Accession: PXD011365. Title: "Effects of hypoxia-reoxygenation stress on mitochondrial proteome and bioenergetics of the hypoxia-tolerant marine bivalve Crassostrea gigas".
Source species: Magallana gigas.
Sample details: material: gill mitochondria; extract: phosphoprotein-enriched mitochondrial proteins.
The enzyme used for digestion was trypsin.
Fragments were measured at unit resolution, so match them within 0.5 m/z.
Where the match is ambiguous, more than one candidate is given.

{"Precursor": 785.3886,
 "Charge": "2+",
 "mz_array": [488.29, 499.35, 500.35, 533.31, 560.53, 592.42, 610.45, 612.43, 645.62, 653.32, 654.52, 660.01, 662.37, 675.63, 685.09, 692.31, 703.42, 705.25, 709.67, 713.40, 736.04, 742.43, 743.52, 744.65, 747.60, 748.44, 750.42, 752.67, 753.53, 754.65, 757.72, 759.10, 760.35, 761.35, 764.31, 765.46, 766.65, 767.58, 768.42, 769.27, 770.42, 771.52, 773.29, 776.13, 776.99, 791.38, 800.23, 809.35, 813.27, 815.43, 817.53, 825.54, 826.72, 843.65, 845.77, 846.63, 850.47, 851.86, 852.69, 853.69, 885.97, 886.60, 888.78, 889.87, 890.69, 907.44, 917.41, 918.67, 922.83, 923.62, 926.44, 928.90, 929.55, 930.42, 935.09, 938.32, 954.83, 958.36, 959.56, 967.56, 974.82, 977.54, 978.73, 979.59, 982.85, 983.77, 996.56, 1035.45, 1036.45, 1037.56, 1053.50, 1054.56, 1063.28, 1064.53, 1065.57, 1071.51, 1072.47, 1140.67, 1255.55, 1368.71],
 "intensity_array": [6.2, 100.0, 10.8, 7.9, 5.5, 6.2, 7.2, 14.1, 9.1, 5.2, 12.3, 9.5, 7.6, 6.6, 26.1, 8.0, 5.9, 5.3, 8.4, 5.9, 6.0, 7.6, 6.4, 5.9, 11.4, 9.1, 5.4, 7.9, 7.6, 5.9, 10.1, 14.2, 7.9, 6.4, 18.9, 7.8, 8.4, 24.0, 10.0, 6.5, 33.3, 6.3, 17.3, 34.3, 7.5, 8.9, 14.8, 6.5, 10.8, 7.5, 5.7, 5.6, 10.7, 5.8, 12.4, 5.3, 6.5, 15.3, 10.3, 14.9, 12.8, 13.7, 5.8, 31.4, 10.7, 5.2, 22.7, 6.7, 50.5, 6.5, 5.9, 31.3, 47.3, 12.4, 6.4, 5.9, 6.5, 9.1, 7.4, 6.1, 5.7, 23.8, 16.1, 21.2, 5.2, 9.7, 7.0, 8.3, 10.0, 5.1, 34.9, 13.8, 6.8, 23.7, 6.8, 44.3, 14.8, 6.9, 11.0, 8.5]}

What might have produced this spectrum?
DFGSVM[Oxidation]FGTLPVQR [99%]

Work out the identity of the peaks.
499.35 -> y4; 612.43 -> y5; 713.40 -> y6; 770.42 -> y7; 917.41 -> y8; 1064.53 -> y9; 654.52 -> y12²⁺; 653.32 -> b6; 800.23 -> b7; 958.36 -> b9; 1071.51 -> b10; 488.29 -> b5-H2O; 1053.50 -> b10-H2O; 776.13 -> precursor-H2O²⁺; 500.35 -> y4+i; 771.52 -> y7+i; 1054.56 -> b10-H2O+i; 1065.57 -> y9+i; 1072.47 -> b10+i

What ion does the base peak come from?
It is y4 at m/z 499.35: the last 4 residues (PVQR), charge 1+.

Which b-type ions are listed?
b6, b7, b9 and b10.

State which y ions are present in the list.
y4, y5, y6, y7, y8, y9 and y12.